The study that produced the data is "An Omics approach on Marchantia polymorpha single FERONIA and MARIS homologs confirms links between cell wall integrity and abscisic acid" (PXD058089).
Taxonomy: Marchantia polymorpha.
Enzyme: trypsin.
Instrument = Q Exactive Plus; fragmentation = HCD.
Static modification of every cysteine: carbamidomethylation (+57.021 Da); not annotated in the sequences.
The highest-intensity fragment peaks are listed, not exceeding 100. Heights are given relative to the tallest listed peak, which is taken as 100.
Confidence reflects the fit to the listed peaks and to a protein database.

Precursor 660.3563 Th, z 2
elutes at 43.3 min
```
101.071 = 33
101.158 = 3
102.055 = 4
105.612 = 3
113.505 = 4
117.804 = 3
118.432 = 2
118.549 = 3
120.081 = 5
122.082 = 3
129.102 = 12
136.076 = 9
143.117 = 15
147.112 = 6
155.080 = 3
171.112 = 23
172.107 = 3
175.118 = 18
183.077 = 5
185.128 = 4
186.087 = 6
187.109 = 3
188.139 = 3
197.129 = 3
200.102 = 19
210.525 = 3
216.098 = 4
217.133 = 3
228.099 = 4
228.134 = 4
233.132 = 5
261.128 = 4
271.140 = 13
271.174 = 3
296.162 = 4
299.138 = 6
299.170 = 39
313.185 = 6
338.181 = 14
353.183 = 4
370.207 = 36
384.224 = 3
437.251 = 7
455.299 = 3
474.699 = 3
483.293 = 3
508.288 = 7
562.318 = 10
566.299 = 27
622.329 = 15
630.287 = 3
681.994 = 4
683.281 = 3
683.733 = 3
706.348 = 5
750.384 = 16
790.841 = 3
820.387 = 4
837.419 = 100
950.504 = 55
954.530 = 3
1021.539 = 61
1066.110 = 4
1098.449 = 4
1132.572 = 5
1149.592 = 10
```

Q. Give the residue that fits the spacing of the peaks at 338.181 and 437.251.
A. The residue matching the gap of 99.070 is valine (V), residue mass 99.068.

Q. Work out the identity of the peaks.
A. 101.071 = imm(Q); 136.076 = imm(Y); 143.117 = a_2; 171.112 = b_2; 172.107 = int(AQ-CO); 175.118 = y_1; 185.128 = int(AI); 186.087 = int(NA); 200.102 = int(AQ); 216.098 = int(SQ); 271.140 = int(AQA); 271.174 = a_3; 299.170 = b_3; 313.185 = int(QAI); 338.181 = y_2; 353.183 = b_4-NH3; 370.207 = b_4; 384.224 = int(AQAI); 437.251 = y_3; 455.299 = a_5; 483.293 = b_5; 508.288 = y_4; 566.299 = y_10-H2O++; 622.329 = y_5; 750.384 = y_6; 820.387 = y_7-NH3; 837.419 = y_7; 950.504 = y_8; 1021.539 = y_9; 1132.572 = y_10-NH3; 1149.592 = y_10

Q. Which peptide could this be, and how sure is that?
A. VAQAISQNAVYR
Est. probability: 0.99

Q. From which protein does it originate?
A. Uncharacterized protein (AXG93_313s1050, A0A176VD22), residues 77 to 88.